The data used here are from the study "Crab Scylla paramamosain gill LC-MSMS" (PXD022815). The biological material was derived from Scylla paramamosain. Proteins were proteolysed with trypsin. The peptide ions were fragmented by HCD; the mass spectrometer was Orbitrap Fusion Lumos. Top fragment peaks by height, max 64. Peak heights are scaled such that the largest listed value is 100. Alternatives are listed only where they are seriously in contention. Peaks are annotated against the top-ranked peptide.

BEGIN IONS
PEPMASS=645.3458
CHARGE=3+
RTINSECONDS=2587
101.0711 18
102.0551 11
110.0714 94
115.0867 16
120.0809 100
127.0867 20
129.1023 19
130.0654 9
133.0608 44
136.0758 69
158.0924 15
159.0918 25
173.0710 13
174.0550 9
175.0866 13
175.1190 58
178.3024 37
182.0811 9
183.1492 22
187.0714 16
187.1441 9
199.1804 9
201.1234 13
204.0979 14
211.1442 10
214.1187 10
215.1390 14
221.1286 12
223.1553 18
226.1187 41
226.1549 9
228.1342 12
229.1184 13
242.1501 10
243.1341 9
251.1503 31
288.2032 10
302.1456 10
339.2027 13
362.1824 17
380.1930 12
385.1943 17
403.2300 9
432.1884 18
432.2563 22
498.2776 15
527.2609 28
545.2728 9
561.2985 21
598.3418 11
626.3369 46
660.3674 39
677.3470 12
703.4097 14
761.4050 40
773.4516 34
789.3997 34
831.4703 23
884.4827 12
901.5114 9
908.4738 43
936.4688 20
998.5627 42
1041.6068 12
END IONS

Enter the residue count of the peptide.
Residues: 16.

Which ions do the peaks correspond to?
175.12 (y1) | 432.26 (y4) | 561.30 (y5) | 660.37 (y6) | 773.45 (y7) | 901.51 (y8) | 998.56 (y9) | 385.19 (b3) | 498.28 (b4) | 626.34 (b5) | 789.40 (b6) | 936.47 (b7) | 158.09 (y1-NH3) | 302.15 (y3-NH3) | 884.48 (y8-NH3) | 598.34 (a5) | 761.41 (a6) | 908.47 (a7) | 339.20 (int. PQI) | 101.07 (imm Q) | 102.06 (imm E) | 120.08 (imm F) | 136.08 (imm Y)

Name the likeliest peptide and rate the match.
{"RNNIQYFPQIVEISGR": 0.99}

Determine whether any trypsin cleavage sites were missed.
Yes; the enzyme missed 1, after R1.

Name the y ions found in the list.
y1, y4, y5, y6, y7, y8 and y9.

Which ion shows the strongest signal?
The ion at m/z 120.0809 is imm F, corresponding to the immonium ion of phenylalanine.

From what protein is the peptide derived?
ethanolamine kinase (O3P69_004183, A0AAW0UFI2), residues 32 to 47.